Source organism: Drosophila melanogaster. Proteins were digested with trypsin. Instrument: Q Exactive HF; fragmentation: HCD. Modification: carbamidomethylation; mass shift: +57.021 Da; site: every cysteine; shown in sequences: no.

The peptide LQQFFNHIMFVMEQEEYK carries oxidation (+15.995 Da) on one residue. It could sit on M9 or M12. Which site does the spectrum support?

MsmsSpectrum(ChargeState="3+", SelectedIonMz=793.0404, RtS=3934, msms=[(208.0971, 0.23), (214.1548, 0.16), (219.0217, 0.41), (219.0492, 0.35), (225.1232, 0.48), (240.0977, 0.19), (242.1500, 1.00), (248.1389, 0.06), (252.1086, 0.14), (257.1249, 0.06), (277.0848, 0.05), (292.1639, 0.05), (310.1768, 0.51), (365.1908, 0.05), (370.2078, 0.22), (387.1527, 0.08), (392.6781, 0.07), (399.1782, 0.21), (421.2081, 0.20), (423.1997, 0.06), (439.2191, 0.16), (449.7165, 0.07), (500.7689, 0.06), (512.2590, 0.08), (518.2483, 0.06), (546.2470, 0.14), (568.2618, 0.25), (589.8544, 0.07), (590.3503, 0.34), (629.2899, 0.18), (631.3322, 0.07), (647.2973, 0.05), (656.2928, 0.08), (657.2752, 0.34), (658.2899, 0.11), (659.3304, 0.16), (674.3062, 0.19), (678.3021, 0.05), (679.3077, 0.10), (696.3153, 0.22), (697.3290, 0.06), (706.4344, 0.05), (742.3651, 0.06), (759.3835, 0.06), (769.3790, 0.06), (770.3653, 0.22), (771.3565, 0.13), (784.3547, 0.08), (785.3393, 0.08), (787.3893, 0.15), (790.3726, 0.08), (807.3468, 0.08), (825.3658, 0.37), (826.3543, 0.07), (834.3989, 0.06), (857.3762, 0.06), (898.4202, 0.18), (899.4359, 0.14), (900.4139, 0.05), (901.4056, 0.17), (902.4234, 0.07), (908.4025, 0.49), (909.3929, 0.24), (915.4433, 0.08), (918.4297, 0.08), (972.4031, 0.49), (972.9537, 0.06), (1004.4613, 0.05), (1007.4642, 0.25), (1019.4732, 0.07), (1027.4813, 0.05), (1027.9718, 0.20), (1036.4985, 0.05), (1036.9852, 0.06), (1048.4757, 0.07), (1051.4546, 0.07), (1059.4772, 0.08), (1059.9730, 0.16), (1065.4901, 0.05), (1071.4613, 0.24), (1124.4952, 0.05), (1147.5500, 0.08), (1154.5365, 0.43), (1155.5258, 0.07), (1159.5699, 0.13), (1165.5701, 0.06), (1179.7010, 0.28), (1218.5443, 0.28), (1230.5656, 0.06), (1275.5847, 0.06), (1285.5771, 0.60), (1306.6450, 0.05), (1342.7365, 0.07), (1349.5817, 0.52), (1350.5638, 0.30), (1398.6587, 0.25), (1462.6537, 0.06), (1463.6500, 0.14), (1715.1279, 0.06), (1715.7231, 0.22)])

Ion evidence (y7 at 972.4031, y8 at 1071.4613 and y9 at 1218.5443) fits M12, not M9. The peptide is LQQFFNHIMFVM[Oxidation]EQEEYK, with the modification on M12.

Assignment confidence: 0.99
Ions assigned: y2 = 310.1768; y3 = 439.2191; y4 = 568.2618; y5 = 696.3153; y6 = 825.3658; y7 = 972.4031; y8 = 1071.4613; y9 = 1218.5443; y10 = 1349.5817; y11 = 1462.6537; y13++ = 857.3762; y15++ = 1004.4613; b2 = 242.1500; b3 = 370.2078; b7 = 915.4433; b9 = 1159.5699; b10 = 1306.6450; y2-H2O = 292.1639; y3-H2O = 421.2081; y5-H2O = 678.3021; y6-H2O = 807.3468; y7-CH4SO = 908.4025; y8-CH4SO = 1007.4642; y9-CH4SO = 1154.5365; y10-CH4SO = 1285.5771; y11-CH4SO = 1398.6587; y16-H2O++ = 1059.4772; y16-NH3++ = 1059.9730; b2-NH3 = 225.1232; b7-NH3 = 898.4202; b7-NH3++ = 449.7165; a2 = 214.1548; int(NHI) = 365.1908; int(EQE) = 387.1527; int(FNH) = 399.1782; int(QFF) = 423.1997; int(FNHI) = 512.2590; int(FFNH) = 546.2470